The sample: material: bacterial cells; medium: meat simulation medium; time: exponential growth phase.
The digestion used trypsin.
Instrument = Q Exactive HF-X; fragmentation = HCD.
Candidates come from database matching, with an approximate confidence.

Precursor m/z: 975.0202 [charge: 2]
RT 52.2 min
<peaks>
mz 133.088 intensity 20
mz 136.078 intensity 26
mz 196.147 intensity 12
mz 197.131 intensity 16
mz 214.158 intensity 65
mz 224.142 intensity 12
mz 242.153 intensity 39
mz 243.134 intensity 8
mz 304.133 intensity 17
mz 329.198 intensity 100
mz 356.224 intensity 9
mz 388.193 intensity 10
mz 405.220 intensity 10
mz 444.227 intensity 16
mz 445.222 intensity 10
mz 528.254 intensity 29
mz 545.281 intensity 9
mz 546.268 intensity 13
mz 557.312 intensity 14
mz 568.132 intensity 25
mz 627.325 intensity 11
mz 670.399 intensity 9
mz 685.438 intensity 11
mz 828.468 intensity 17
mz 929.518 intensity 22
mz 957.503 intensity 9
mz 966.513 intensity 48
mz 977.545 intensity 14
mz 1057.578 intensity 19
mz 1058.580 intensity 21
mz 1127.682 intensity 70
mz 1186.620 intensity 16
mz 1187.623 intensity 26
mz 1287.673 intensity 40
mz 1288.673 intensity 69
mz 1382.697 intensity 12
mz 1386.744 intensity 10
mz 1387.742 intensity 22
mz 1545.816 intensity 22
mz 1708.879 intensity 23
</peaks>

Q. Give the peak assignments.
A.
329.198	y3+
444.227	y4+
557.312	y5+
670.399	y6+
828.468	y8+
929.518	y9+
1057.578	y10+
1186.620	y11+
1287.673	y12+
1386.744	y13+
242.153	b2+
405.220	b3+
224.142	b2-H2O+
388.193	b3-NH3+
545.281	b5-H2O+
546.268	b5-NH3+
214.158	a2+
136.078	imm. Y
1058.580	y10+ iso1

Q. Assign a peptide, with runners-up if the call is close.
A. QIYGTVTEQTSALLDGPR
Assignment confidence: near certain, 99%
Runners-up: -

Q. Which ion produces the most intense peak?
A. Peak m/z 329.198 -> y3+: the last 3 residues (GPR), charge 1+.